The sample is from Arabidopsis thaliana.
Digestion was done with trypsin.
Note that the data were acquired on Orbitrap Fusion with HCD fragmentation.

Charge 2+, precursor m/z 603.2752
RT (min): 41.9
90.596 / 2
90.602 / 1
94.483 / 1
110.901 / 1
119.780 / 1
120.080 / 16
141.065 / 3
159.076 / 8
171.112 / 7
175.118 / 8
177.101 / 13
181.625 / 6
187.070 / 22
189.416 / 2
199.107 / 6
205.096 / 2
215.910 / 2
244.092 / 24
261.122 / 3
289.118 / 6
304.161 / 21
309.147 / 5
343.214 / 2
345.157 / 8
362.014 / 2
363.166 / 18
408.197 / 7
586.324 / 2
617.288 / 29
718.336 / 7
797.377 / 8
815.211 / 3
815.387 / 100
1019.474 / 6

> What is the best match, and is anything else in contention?
GEGFPTPTDER
Assignment confidence: 99%
Other contenders: none

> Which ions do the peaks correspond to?
y7+ = 815.387; y5+ = 617.288; b3+ = 244.092; b2+ = 187.070; y2+ = 304.161; immonium F = 120.080; int(GF-CO) = 177.101; y1+ = 175.118; y7-H2O+ = 797.377; a2+ = 159.076; y7++ = 408.197; y6+ = 718.336; int(PT-CO) = 171.112; int(PT) = 199.107; y9+ = 1019.474; y5++ = 309.147; int(GF) = 205.096

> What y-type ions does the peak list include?
y1, y2, y5, y6, y7 and y9.

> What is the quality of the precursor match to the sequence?
That is an error of -0.2 ppm, since the calculated m/z is 603.2753.